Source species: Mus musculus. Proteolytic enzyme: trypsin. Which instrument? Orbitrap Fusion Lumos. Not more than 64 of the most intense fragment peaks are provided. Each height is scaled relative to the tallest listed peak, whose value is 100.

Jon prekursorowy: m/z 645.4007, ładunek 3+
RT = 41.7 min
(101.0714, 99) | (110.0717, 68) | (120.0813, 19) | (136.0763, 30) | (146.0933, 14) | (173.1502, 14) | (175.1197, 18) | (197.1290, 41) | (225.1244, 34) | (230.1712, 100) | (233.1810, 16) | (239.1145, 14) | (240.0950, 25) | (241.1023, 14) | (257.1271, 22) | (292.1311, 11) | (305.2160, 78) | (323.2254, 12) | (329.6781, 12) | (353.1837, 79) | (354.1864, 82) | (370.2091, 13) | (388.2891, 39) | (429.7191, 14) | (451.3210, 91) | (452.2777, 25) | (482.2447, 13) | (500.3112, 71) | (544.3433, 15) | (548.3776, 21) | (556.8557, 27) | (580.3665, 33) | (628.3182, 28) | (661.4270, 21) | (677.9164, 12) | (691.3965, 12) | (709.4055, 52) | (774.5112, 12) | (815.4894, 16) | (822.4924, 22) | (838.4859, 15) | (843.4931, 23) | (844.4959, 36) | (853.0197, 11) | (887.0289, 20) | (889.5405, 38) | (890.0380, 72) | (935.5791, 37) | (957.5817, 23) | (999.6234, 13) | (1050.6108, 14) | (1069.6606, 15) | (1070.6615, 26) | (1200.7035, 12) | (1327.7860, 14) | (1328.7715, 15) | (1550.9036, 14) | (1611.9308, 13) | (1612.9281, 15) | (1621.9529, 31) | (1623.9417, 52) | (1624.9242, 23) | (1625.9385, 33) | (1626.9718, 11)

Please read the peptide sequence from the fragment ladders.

Precursor m/z 645.4007, charge 3+, neutral mass 1933.180 Da.

y ladder from the C-terminus, baseline water + proton = 19.018:
y1 451.3210: +432.3032 = K(+304.21)
y2 580.3665: +129.0455 = E
y3 709.4055: +129.0390 = E
y4 822.4924: +113.0869 = L/I
y5 935.5791: +113.0867 = L/I
y6 1050.6108: +115.0317 = D
From the final y ion to the whole peptide (MH+): 883.58 = a gap that may be F + K(+304.21), after taking off the terminal +304.21 (this step gives no order)

b series read N-terminus first; origin at a proton (1.007):
b1 452.2777: +451.2704 = F with the terminal +304.21
b3 999.6234: +547.3457 = a gap that may be D + K(+304.21) (this step gives no order)

Between the cleavages of b 452.2777 and y 1050.6108, by the precursor mass: 432.31 = K(+304.21)

With a calculated mass of 1933.171 Da, (tmtpro)-FK(tmtpro)DLIEEK(tmtpro) is the matched peptide. The masses do not tell L from I, so that choice is not read from the ladders.

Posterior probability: 99%
Assigned peaks: 120.0813: imm F, 305.2160: cleaved tag, 451.3210: y1, 452.2777: b1, 500.3112: b3^2, 556.8557: b4^2, 580.3665: y2, 661.4270: int K(tmtpro)DL, 677.9164: b6^2, 691.3965: y3-H2O, 709.4055: y3, 774.5112: int K(tmtpro)DLI, 822.4924: y4, 935.5791: y5, 999.6234: b3, 1050.6108: y6